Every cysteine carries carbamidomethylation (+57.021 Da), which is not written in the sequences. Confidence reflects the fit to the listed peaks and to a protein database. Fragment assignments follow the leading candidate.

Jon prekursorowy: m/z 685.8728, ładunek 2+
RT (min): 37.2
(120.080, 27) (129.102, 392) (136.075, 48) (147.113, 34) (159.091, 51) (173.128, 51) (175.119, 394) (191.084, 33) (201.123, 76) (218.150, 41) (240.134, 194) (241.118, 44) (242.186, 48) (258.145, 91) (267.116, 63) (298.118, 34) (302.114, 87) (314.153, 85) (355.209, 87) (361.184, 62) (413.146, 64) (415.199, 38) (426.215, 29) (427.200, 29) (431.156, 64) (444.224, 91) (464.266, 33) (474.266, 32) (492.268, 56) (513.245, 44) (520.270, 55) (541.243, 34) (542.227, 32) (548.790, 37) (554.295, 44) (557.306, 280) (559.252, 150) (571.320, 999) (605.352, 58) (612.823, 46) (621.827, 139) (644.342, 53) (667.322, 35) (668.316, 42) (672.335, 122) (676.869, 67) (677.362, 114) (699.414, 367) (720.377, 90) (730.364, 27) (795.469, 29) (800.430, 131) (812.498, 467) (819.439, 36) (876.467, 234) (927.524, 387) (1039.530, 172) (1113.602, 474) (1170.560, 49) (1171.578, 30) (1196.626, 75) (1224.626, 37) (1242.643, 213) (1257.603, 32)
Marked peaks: {"y1": 175.119, "y3": 361.184, "y4": 474.266, "y5": 571.320, "y6": 699.414, "y7": 812.498, "y8": 927.524, "y8(2+)": 464.266, "y9": 1113.602, "y9(2+)": 557.306, "y10": 1242.643, "y10(2+)": 621.827, "b2": 258.145, "b3": 444.224, "b4": 559.252, "b5": 672.335, "b6": 800.430, "b10": 1196.626, "y5-17": 554.295, "y7-17": 795.469, "y9-17(2+)": 548.790, "y10-18": 1224.626, "y10-18(2+)": 612.823, "b2-18": 240.134, "b2-17": 241.118, "b3-18": 426.215, "b3-17": 427.200, "b4-18": 541.243, "b4-17": 542.227, "a5": 644.342, "p-18(2+)": 676.869, "p-17(2+)": 677.362, "internal LK": 242.186, "internal WD": 302.114, "internal EWD-18": 413.146, "internal WDL": 415.199, "internal EWD": 431.156, "Imm-W": 159.091}
Sequence: KEWDLKPIADR
Estimated probability: 0.99
Calculated monoisotopic mass: 1369.7354 Da; Mass error: -3.2 ppm; Share of listed intensity explained: 74%; Backbone bonds with an ion: 9 of 10; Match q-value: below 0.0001; Order not shown by the fragments: A9-D10

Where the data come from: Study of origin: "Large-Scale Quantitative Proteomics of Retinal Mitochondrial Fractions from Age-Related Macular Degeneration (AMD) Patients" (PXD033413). The analysed material came from Homo sapiens. The sample: material: retinal pigment epithelium, organelle-enriched fraction; clinical group: early AMD (Minnesota Grading System stage 2). The proteins had been digested by trypsin. Spectra were acquired on Orbitrap Fusion Lumos.